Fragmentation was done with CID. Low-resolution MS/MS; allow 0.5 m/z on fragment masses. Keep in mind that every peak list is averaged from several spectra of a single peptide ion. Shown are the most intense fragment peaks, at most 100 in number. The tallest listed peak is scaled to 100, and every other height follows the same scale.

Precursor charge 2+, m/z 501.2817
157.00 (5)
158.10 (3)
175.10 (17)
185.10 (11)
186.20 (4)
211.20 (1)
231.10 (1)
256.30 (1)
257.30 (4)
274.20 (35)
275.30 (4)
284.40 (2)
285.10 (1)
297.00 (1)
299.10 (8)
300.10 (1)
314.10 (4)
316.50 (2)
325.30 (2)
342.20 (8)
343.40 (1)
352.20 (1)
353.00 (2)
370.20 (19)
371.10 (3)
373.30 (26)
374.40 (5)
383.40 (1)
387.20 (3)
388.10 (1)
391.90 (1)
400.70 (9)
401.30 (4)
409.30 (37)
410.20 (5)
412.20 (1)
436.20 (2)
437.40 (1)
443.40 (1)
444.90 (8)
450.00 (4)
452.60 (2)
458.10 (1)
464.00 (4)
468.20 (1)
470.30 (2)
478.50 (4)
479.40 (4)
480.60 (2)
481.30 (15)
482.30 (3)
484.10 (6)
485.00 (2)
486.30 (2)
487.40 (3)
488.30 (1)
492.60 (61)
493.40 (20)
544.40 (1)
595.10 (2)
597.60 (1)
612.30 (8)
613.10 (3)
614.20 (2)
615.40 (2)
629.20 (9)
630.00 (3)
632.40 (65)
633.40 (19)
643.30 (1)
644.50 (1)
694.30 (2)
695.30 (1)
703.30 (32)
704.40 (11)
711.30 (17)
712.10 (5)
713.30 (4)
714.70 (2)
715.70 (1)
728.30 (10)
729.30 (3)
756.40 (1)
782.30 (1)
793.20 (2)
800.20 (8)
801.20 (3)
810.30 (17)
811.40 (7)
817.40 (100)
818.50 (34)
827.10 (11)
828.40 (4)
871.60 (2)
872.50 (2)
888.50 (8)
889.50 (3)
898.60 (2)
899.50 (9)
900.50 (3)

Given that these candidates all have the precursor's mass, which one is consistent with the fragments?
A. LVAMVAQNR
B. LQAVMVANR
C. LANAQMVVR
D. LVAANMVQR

C. Matched fragment ions of the b and y series: 7 for A, 6 for B, 17 for C and 5 for D.

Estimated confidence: 99%
Fragment annotation:
817.40,y7
632.40,y5
492.60,prec-H2O++
409.30,y7++
274.20,y2
818.50,y7 13C
703.30,y6
373.30,y3
370.20,b4
633.40,y5 13C
175.10,y1
711.30,b7-NH3
810.30,b8-NH3
481.30,b5-NH3
185.10,b2
704.40,y6 13C
728.30,b7
629.20,b6
888.50,y8
612.30,b6-NH3
299.10,b3
342.20,a4
811.40,b8-NH3 13C
374.40,y3 13C
371.10,b4 13C
889.50,y8 13C
482.30,b5-NH3 13C
729.30,b7 13C
615.40,y5-NH3